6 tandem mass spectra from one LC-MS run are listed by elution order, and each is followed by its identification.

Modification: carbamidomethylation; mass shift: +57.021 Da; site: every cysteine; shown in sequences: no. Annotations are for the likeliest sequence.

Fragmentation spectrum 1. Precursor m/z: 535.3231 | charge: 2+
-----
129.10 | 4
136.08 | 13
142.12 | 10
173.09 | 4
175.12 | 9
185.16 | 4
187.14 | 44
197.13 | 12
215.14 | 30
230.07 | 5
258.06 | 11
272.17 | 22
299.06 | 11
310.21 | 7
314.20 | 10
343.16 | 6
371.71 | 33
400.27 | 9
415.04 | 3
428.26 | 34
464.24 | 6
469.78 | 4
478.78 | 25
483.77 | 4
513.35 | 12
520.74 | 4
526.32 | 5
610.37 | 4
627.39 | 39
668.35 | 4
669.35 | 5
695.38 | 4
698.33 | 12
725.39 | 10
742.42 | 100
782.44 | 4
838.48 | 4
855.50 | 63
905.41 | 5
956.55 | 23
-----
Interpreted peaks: 175.12 y1+ +R | 272.17 y2+ +P | 400.27 y3+ +K | 513.35 y4+ +L | 627.39 y5+ +N | 314.20 y5++ | 742.42 y6+ +N(+0.98) | 371.71 y6++ | 855.50 y7+ +I | 428.26 y7++ | 956.55 y8+ +T | 478.78 y8++ | 215.14 b2+ +IT | 610.37 y5-NH3+ | 725.39 y6-NH3+ | 838.48 y7-NH3+ | 469.78 y8-H2O++ | 197.13 b2-H2O+ | 310.21 b3-H2O+ | 187.14 a2+ | 526.32 parent-H2O++ | 343.16 internal IN(+0.98)N
Call: ITIN(+0.98)NLKPR (confidence 0.99)
Formula: C47H84N14O14 | Protein: Pregnancy-specific beta-1-glycoprotein 8 (PSG8, Q9UQ74) | Species: Homo sapiens

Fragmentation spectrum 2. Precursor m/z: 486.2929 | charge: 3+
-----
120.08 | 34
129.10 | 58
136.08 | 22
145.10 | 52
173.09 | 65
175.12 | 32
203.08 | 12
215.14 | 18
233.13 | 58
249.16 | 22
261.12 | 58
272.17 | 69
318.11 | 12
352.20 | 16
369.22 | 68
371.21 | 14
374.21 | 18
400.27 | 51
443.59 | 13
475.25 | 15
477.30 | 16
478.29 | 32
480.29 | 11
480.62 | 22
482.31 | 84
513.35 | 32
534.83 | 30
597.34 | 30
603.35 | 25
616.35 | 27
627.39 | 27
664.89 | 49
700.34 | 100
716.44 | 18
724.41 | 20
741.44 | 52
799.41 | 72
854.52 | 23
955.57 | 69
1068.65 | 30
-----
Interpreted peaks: 175.12 y1+ +R | 272.17 y2+ +P | 400.27 y3+ +K | 513.35 y4+ +L | 627.39 y5+ +N | 741.44 y6+ +N | 854.52 y7+ +I | 955.57 y8+ +T | 478.29 y8++ | 1068.65 y9+ +I | 534.83 y9++ | 616.35 y10++ +Y | 664.89 y11++ +P | 443.59 y11+++ | 603.35 b5+ | 716.44 b6+ +I | 724.41 y6-NH3+ | 480.29 parent-H2O+++ | 480.62 parent-NH3+++ | 215.14 internal IT | 233.13 internal PY-CO | 261.12 internal PY | 374.21 internal PYI | 475.25 internal PYIT | 136.08 immonium Y
Call: KPYITINNLKPR (confidence 0.99)
Formula: C67H113N19O17 | Protein: Pregnancy-specific beta-1-glycoprotein 8 (PSG8, Q9UQ74) | Species: Homo sapiens

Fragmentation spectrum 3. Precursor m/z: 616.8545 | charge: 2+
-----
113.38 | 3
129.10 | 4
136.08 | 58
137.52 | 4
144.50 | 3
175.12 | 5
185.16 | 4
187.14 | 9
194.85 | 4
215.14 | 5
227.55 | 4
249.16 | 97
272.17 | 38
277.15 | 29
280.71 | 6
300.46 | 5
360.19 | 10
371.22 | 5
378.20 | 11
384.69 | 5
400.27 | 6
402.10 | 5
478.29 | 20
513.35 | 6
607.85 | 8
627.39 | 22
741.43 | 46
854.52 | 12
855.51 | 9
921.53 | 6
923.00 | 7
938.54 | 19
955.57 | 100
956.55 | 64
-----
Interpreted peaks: 175.12 y1+ +R | 272.17 y2+ +P | 400.27 y3+ +K | 513.35 y4+ +L | 627.39 y5+ +N | 741.43 y6+ +N | 371.22 y6++ | 854.52 y7+ +I | 955.57 y8+ +T | 478.29 y8++ | 277.15 b2+ +YI | 378.20 b3+ +T | 938.54 y8-NH3+ | 360.19 b3-H2O+ | 249.16 a2+ | 607.85 parent-NH3++ | 187.14 internal IT-CO | 215.14 internal IT | 136.08 immonium Y
Call: YITINNLKPR via the M+1 peak (confidence 0.85)
Formula: C56H94N16O15 | Protein: Pregnancy-specific beta-1-glycoprotein 8 (PSG8, Q9UQ74) | Species: Homo sapiens

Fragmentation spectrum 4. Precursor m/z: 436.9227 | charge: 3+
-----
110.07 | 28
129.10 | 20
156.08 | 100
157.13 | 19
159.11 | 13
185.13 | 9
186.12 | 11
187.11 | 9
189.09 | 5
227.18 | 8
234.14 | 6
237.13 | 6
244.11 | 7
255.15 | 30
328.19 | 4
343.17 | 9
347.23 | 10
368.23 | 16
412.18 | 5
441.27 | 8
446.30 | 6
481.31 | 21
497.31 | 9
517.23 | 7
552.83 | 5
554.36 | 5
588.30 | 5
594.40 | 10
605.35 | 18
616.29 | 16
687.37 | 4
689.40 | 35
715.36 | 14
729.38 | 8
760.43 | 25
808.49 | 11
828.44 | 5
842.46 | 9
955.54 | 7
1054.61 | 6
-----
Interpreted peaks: 156.08 y1+ +H | 255.15 y2+ +V | 368.23 y3+ +L | 481.31 y4+ +L | 594.40 y5+ +L | 808.49 y7+ +DV | 497.31 y9++ +GK | 605.35 y11++ +SE | 187.11 b2+ +VS | 616.29 b6+ | 715.36 b7+ +V | 828.44 b8+ +L | 1054.61 b10+ +LL | 237.13 y2-H2O+ | 552.83 y10-H2O++ | 159.11 a2+ | 588.30 a6+ | 687.37 a7+ | 186.12 internal GK | 227.18 internal LL | 328.19 internal DVL | 441.27 internal DVLL | 110.07 immonium H
Call: VSEGKDVLLLVH (confidence 0.99)
Formula: C59H101N15O18

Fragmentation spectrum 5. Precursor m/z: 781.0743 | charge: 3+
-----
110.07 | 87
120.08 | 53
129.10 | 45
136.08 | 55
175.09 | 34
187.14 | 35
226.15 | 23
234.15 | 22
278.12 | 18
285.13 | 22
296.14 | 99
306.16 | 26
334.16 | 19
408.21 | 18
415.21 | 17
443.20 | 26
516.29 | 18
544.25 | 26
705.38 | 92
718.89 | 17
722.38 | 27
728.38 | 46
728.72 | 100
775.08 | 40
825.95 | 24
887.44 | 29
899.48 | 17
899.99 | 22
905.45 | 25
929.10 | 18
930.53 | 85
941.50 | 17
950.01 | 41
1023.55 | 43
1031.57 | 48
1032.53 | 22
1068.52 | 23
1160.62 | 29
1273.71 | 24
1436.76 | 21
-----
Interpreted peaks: 234.15 y2+ +SK | 408.21 y4+ +SS | 705.38 y7+ +PSI | 930.53 y9+ +PK | 1031.57 y10+ +T | 516.29 y10++ | 1160.62 y11+ +E | 1273.71 y12+ +L | 1436.76 y13+ +Y | 718.89 y13++ | 825.95 y15++ +TL | 899.48 y16++ +F | 950.01 y17++ +T | 1023.55 y18++ +F | 728.38 y19+++ +H | 296.14 b3+ +TGH | 443.20 b4+ +F | 544.25 b5+ +T | 905.45 b8+ +FTL | 1068.52 b9+ +Y | 129.10 y1-H2O+ | 941.50 y17-NH3++ | 278.12 b3-H2O+ | 887.44 b8-H2O+ | 775.08 parent-H2O+++ | 226.15 internal PK | 285.13 internal HF | 110.07 immonium H | 120.08 immonium F | 136.08 immonium Y | 728.72 y19+++ M+1
Call: TGHFTFTLYLETPKPSISSSK (confidence 0.99)
Formula: C108H165N25O33 | Protein: Pregnancy-specific beta-1-glycoprotein 8 (PSG8, Q9UQ74) | Species: Homo sapiens

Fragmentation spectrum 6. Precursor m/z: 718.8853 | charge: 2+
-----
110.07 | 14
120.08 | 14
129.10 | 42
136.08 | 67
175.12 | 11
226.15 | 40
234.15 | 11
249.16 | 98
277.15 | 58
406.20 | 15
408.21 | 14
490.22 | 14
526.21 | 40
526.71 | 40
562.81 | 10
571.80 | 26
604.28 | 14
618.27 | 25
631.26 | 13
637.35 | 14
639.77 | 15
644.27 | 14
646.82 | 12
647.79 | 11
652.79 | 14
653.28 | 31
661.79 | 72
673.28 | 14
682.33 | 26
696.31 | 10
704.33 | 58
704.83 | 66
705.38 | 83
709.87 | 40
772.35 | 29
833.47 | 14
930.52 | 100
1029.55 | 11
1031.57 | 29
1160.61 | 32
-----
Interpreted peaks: 234.15 y2+ +SK | 408.21 y4+ +SS | 705.38 y7+ +PSI | 833.47 y8+ +K | 930.52 y9+ +P | 1031.57 y10+ +T | 1160.61 y11+ +E | 637.35 y12++ +L | 277.15 b2+ +YL | 406.20 b3+ +E | 1029.55 b9+ | 129.10 y1-H2O+ | 571.80 y11-H2O++ | 249.16 a2+ | 709.87 parent-H2O++ | 226.15 internal PK | 136.08 immonium Y
Call: YLETPKPSISSSK (confidence 0.99)
Formula: C64H105N15O22 | Protein: Pregnancy-specific beta-1-glycoprotein 8 (PSG8, Q9UQ74) | Species: Homo sapiens

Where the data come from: The sample was obtained from Homo sapiens. Fragmentation used: HCD.